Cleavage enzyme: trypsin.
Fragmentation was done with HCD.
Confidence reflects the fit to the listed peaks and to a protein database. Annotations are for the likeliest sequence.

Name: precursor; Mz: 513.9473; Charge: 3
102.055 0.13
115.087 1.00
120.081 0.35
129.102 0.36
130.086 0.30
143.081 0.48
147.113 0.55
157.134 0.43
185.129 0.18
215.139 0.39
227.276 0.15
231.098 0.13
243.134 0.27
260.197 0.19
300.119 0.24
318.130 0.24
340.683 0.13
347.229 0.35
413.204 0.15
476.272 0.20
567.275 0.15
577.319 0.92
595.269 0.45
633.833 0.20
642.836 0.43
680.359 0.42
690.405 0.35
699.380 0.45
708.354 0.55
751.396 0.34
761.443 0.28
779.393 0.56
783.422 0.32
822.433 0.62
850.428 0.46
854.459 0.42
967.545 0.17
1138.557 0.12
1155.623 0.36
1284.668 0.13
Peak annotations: 147.113 y1 +K, 260.197 y2 +L, 347.229 y3 +S, 476.272 y4 +E, 577.319 y5 +T, 690.405 y6 +I, 761.443 y7 +A, 1284.668 y12, 642.836 y12++, 699.380 y13++ +L, 143.081 b2 +AA, 595.269 b6, 708.354 b7 +L, 779.393 b8 +A, 850.428 b9 +A, 129.102 y1-H2O, 130.086 y1-NH3, 633.833 y12-H2O++, 115.087 a2, 567.275 a6, 680.359 a7, 751.396 a8, 822.433 a9, 157.134 AL-CO internal, 185.129 AL internal, 215.139 TL internal, 231.098 TE internal, 300.119 TES-H2O internal, 318.130 TES internal, 102.055 E immonium
Call: AALESTLAAITESLK with a sodium ion in place of a proton (+21.982 Da) (unlocalised) (0.90)